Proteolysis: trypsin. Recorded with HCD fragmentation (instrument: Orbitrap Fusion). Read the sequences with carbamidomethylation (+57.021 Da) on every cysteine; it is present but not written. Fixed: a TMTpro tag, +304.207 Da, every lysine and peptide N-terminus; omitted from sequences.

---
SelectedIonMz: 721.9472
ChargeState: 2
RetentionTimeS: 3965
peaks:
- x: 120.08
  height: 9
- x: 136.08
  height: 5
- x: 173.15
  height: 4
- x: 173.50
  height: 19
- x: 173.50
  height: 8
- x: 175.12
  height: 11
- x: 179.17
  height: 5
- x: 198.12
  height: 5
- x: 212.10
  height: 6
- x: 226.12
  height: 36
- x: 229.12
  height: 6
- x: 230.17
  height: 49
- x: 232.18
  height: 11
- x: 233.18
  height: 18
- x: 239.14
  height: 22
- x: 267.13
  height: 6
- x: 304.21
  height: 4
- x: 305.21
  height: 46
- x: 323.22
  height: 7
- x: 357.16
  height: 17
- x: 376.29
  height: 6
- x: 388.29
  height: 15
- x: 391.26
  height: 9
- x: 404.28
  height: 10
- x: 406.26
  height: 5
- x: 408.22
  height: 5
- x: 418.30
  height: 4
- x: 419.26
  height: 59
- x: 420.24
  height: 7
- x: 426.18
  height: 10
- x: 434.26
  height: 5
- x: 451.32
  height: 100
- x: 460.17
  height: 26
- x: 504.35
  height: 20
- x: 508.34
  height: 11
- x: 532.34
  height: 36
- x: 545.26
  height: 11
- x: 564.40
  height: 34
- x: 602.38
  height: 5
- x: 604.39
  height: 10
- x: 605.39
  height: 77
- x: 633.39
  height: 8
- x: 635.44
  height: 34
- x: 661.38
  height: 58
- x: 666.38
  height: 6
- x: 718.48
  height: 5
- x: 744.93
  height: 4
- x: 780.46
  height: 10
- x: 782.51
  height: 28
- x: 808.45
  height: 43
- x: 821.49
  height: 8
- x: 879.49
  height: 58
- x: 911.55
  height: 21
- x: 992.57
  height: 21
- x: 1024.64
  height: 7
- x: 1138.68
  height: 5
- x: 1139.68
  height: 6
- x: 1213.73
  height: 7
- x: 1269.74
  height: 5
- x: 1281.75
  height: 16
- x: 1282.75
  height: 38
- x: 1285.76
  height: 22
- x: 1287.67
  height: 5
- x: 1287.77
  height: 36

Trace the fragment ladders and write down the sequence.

The precursor m/z of 721.9472 at charge 2+ translates to a neutral mass of 1441.880 Da.

The y series is read from the C-terminus and starts from water plus a proton (19.018):
y1 451.32: +432.30 = K(+304.21)
y2 564.40: +113.08 = L/I
y3 635.44: +71.04 = A
y4 782.51: +147.07 = F
y5 911.55: +129.04 = E
y6 1024.64: +113.09 = L/I
Taking the last y ion from MH+ leaves 418.25 = N with the terminal +304.21

The b ions, taken from the N-terminus, build up from a proton (1.007):
b1 419.26: +418.25 = N with the terminal +304.21
b2 532.34: +113.08 = L/I
b3 661.38: +129.04 = E
b4 808.45: +147.07 = F
b5 879.49: +71.04 = A
b6 992.57: +113.08 = L/I
Difference between MH+ less water and the last b ion: 432.31 = K(+304.21)

Answer: the peptide is NIEFALK, with calculated mass 1441.879 Da. Caveat: nothing in these steps tells L from I.

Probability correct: 99%
Peak assignments: y1 = 451.32; y2 = 564.40; y3 = 635.44; y4 = 782.51; y5 = 911.55; y6 = 1024.64; b1 = 419.26; b2 = 532.34; b3 = 661.38; b4 = 808.45; b5 = 879.49; b6 = 992.57; a1 = 391.26; a2 = 504.35; a3 = 633.39; a4 = 780.46; immonium F = 120.08; cleaved tag = 305.21